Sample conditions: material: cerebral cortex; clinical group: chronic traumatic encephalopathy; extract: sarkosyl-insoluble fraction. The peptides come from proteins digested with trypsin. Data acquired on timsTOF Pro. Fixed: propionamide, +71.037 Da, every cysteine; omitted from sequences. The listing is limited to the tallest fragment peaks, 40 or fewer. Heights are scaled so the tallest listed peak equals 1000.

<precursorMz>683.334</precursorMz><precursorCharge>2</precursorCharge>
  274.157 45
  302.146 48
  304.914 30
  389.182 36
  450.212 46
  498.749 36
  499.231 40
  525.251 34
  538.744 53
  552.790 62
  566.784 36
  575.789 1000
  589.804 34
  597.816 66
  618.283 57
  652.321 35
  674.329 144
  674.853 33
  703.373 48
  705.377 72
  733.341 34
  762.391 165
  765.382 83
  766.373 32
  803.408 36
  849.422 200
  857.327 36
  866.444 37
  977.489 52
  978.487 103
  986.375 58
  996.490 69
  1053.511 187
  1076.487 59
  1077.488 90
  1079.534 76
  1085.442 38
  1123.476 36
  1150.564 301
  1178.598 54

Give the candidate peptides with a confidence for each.
  NTPGFSGCLSGVR | 0.99

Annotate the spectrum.
705.377 → y6
762.391 → y7
849.422 → y8
996.490 → y9
498.749 → y9(2+)
1053.511 → y10
1150.564 → y11
575.789 → y11(2+)
978.487 → y9-H2O
566.784 → y11-H2O(2+)
499.231 → b5-H2O
674.329 → precursor-H2O(2+)
389.182 → internal PGFS

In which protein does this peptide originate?
Contactin-associated protein 1 (CNTNAP1, P78357), residues 1202 to 1214.

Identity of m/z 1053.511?
The signal at m/z 1053.511 corresponds to y10, namely the last 10 residues (GFSGCLSGVR), charge 1+.